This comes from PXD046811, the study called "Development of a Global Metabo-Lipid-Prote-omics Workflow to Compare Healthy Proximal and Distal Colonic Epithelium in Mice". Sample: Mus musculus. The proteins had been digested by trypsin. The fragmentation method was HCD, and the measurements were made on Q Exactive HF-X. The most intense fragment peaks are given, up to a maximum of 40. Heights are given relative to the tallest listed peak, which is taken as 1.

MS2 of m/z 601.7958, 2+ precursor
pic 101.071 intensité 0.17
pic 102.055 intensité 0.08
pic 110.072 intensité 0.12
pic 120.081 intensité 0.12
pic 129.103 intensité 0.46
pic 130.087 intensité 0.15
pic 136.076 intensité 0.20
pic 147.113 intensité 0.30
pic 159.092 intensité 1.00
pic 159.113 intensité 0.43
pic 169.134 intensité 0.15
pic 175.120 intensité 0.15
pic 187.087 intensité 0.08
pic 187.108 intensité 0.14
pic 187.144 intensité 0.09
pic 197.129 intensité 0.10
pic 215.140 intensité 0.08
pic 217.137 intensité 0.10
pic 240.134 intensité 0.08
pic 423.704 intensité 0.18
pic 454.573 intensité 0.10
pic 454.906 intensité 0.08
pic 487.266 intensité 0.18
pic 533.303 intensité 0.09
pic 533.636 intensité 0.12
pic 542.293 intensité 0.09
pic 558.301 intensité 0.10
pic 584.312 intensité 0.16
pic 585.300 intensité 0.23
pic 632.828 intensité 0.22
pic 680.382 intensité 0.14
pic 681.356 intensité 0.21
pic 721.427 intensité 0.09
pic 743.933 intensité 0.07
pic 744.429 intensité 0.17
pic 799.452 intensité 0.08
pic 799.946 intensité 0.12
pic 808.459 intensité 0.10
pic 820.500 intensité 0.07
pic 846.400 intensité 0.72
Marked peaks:
* 147.113 = y1
* 846.400 = y7
* 423.704 = y7++
* 129.103 = y1-H2O
* 130.087 = y1-NH3
* 487.266 = y4-H2O
* 102.055 = imm E
* 159.092 = imm W
Likeliest peptide: LGWPEDTAWK
Certainty: toss-up, 60%